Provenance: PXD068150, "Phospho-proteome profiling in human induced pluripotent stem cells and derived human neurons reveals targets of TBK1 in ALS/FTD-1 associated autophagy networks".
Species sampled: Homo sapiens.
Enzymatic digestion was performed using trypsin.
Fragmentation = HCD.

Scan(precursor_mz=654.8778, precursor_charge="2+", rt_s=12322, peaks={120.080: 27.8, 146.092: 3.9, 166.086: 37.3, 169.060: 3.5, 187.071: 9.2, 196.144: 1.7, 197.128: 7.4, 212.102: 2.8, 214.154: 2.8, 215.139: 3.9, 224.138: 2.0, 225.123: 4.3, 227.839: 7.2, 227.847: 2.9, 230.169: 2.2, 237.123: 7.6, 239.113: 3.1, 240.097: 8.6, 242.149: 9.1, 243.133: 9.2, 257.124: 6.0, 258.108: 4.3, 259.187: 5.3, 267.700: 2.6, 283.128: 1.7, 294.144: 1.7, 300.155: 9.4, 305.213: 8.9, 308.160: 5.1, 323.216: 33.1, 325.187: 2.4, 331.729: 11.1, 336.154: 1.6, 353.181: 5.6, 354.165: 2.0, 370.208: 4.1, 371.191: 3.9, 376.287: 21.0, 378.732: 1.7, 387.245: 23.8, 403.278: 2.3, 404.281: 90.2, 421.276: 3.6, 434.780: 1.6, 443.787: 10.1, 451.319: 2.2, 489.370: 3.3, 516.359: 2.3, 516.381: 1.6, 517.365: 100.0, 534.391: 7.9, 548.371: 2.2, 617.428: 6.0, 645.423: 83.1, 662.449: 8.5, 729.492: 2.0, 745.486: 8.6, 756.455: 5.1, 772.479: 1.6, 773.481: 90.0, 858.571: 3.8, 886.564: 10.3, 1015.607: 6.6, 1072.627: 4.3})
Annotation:
y1 +F 166.086
y2 +A 237.123
y3 +G 294.144
b1 +[+304.2071]-V 404.281
b2 +I 517.365
b3 +Q 645.423
b4 +Q 773.481
b5 +L 886.564
b6 +E 1015.607
b7 +G 1072.627
b4-NH3 756.455
a1 376.287
a2 489.370
a3 617.428
a4 745.486
a5 858.571
int. EG-H2O 169.060
int. EG 187.071
int. IQ-CO 214.154
int. LE-CO 215.139
int. LE-H2O 225.123
int. EGA-H2O 240.097
int. IQ 242.149
int. LE 243.133
int. QQ 257.124
int. EGA 258.108
int. LEG 300.155
int. QLE-H2O 353.181
int. IQQ 370.208
int. QLE 371.191
imm. F 120.080
tag ion 305.213
Peptide candidates:
- [+304.2071]-VIQQLEGAF (prob. 0.99)
Mods: a TMTpro tag on the N-terminus | Monoisotopic mass: 1307.7410 Da | Precursor mass error: +0.0 ppm | Intensity explained: 78% | Bond coverage: 8 of 8 | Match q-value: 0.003 | Observed mass: 1307.741 Da | Cleavage: one end was not made by the enzyme | Order not shown by the fragments: none